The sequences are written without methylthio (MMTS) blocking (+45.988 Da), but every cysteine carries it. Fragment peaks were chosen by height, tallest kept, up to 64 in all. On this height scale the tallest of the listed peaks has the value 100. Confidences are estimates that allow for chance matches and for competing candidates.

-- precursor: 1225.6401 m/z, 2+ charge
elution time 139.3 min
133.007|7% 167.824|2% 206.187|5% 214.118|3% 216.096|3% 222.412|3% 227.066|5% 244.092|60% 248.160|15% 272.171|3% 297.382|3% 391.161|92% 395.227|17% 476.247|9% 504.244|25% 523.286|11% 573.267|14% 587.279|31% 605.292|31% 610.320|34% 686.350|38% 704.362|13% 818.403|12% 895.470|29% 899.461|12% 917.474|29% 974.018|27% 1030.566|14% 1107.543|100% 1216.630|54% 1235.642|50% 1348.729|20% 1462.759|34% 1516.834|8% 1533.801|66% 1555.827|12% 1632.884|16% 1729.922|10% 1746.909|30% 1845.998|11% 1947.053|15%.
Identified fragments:
- y_2, 248.160
- y_3, 395.227
- y_4, 523.286
- y_5, 610.320
- y_7, 895.470
- y_9, 1107.543
- y_10, 1235.642
- y_11, 1348.729
- y_12, 1462.759
- y_13, 1533.801
- y_14, 1632.884
- y_15, 1746.909
- y_16, 1845.998
- y_17, 1947.053
- y_17++, 974.018
- y_18++, 1030.566
- b_2, 244.092
- b_3, 391.161
- b_4, 504.244
- b_5, 605.292
- b_6, 704.362
- b_7, 818.403
- b_8, 917.474
- b_14, 1555.827
- b_2-NH3, 227.066
- b_5-H2O, 587.279
- b_6-H2O, 686.350
- b_8-H2O, 899.461
- a_2, 216.096
- a_4, 476.247
- precursor-H2O++, 1216.630
- internal VN, 214.118
Putative peptide: DQFITVNVANIKPDWVSQFTK [almost certain]
Modifications: none
Precursor mass error: +0.6 ppm
Cleavages seen: 16 of 20
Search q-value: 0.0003
Observed mass: 2449.266 Da

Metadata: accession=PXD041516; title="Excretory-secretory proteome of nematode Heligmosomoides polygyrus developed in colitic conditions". The sample under study is from Heligmosomoides polygyrus bakeri. The protein sample was treated with trypsin for digestion. For these measurements the instrument was LTQ Orbitrap Elite.